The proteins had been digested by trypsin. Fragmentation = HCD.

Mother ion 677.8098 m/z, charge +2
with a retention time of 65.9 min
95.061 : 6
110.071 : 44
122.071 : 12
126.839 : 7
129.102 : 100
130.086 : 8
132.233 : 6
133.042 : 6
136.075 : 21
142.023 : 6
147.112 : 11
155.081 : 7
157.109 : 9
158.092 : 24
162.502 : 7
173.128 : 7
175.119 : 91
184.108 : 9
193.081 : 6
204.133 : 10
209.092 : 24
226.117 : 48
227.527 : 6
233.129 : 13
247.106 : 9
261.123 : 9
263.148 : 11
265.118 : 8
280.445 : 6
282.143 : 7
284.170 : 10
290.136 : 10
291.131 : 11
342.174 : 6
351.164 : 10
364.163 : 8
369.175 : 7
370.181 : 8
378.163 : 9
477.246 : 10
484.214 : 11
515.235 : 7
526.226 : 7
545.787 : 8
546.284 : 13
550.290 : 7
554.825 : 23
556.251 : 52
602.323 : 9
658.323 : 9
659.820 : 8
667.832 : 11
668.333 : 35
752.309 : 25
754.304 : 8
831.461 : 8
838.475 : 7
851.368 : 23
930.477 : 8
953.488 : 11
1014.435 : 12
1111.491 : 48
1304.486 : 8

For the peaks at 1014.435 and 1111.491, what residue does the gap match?
Difference 97.056, in line with proline (P) (residue mass 97.053).

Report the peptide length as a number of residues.
11 residues in total.

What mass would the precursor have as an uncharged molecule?
Take the m/z, subtract 1.00728, multiply what remains by 2, and you get 1353.605 Da.

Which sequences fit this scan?
DKPYVC(cam)DIC(cam)GK
Confidence: secure

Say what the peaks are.
y1-H2O 129.10 | y1-NH3 130.09 | immonium C(cam) 133.04 | immonium Y 136.08 | y1 147.11 | y2 204.13 | b2-H2O 226.12 | y3 364.16 | y4 477.25 | y9 2+ 556.25 | y6 752.31 | y7 851.37 | y8 1014.44 | y9 1111.49

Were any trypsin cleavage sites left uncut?
Zero.

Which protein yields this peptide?
Zinc finger protein neuro-d4 (DPF1, Q92782), residues 192 to 202 (shared; other genes: 1).

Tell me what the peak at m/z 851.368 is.
At m/z 851.368: y7, corresponding to the last 7 residues (VCDICGK), charge 1+.